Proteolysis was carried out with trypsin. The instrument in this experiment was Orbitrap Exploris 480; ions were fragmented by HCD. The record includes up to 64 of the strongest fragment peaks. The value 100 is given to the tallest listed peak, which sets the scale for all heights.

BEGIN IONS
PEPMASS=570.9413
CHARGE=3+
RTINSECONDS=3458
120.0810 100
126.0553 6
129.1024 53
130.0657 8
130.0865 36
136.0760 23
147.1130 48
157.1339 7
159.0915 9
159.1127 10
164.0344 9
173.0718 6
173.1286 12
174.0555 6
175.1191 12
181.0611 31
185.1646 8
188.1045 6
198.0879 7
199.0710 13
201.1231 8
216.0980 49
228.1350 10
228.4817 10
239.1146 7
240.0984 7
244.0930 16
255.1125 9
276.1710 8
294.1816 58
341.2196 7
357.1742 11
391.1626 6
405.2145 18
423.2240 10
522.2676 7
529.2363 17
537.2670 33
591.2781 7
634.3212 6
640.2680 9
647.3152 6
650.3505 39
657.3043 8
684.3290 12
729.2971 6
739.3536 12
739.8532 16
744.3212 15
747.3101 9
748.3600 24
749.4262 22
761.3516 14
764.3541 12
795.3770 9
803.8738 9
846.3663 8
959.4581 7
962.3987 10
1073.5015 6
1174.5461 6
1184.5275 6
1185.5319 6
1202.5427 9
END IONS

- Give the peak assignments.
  {"y1": 147.11, "y2": 294.18, "y3": 423.22, "y4": 537.27, "y5": 650.35, "y6": 749.43, "y10(2+)": 684.33, "y11(2+)": 748.36, "b2": 216.10, "b6": 744.32, "b7": 962.40, "b9": 1174.55, "y1-H2O": 129.10, "y1-NH3": 130.09, "y2-H2O": 276.17, "y3-H2O": 405.21, "y11-H2O(2+)": 739.35, "y11-NH3(2+)": 739.85, "y12-NH3(2+)": 803.87, "b2-H2O": 198.09, "b2-NH3": 199.07, "a2": 188.10, "int LN": 228.14, "int NE": 244.09, "int LNE": 357.17, "int NEF": 391.16, "int QERD": 529.24, "imm(F)": 120.08, "imm(W)": 159.09}

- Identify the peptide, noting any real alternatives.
  1. SQQERDW(+31.99)VLNEFK, 0.90

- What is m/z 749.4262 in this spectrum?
  At m/z 749.4262: y6, corresponding to the last 6 residues (VLNEFK), charge 1+.

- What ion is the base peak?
  That's imm(F) at m/z 120.0810, in other words the immonium ion of phenylalanine.